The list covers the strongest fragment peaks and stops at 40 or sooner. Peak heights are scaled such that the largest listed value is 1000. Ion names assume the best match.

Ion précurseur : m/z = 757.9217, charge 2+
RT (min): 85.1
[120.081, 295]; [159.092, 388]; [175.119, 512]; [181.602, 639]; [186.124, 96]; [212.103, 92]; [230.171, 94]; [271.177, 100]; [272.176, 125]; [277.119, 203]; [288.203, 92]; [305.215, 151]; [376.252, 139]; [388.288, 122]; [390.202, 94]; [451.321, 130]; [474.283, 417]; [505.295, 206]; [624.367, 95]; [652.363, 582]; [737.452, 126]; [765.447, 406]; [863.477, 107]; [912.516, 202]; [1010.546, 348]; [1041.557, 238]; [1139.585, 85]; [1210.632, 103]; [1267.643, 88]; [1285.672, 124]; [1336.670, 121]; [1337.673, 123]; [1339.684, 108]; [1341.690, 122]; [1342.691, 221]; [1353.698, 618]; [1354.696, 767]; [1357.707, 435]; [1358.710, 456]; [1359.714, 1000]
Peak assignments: y1+ = 175.12; y2+ = 288.20; y3+ = 474.28; y6+ = 863.48; y7+ = 1010.55; y8+ = 1139.59; b1+ = 376.25; b2+ = 505.30; b3+ = 652.36; b4+ = 765.45; b5+ = 912.52; b6+ = 1041.56; y2-NH3+ = 271.18; a3+ = 624.37; a4+ = 737.45; internal-EF = 277.12; internal-EFI = 390.20; imm(F) = 120.08; imm(W) = 159.09; whole tag = 305.22
Putative peptide: (+304.21)-AEFIFEWLR, probability 99%
Modifications: a TMTpro tag on the N-terminus; Chemical formula: C68[13C]7H108N14[15N]2O17; Calculated mass: 1513.8254 Da; Protein: HEAT repeat-containing protein 5A (Heatr5a, Q5PRF0); Protein positions: 23-31

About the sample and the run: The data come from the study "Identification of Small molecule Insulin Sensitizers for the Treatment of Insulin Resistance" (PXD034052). Sample source (organism): Mus musculus. Recorded for this sample: multiplex: pooled TMTpro-16plex channels of mixed experimental conditions. Protease for the digest: trypsin. Recorded with HCD fragmentation (instrument: Orbitrap Eclipse).